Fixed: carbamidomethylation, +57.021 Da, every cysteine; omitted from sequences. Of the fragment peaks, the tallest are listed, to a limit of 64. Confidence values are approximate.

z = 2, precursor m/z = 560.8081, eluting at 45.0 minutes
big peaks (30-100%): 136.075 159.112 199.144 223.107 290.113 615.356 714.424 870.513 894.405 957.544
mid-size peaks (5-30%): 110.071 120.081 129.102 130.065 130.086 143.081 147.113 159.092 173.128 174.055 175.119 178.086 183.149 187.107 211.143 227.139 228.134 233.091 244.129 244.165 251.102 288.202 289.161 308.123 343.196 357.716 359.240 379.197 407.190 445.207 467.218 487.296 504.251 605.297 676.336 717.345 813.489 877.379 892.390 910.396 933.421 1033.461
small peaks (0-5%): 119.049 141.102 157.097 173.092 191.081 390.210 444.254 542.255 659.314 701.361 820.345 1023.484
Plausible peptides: {"YSGVVQQAIR": "near certain, 99%"}
Molecular formula: C49H81N15O15; Monoisotopic mass: 1119.6037 Da; Precursor error: -1.8 ppm; Cleavages seen: 9 of 9; Stretches of unproven order: none
Annotated peaks: 129.102 -> internal GV-CO | 136.075 -> immonium Y | 157.097 -> internal GV | 175.119 -> y1 | 199.144 -> internal VV | 223.107 -> a2 | 228.134 -> internal VQ | 233.091 -> b2-H2O | 244.129 -> internal SGV | 251.102 -> b2 | 288.202 -> y2 | 290.113 -> b3-H2O | 308.123 -> b3 | 343.196 -> internal SGVV | 357.716 -> y6 2+ | 359.240 -> y3 | 379.197 -> a4 | 407.190 -> b4 | 487.296 -> y4 | 615.356 -> y5 | 714.424 -> y6 | 813.489 -> y7 | 870.513 -> y8 | 957.544 -> y9

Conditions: Source species: Marchantia polymorpha. The proteins had been digested by trypsin. Instrument and fragmentation method: Q Exactive Plus, HCD.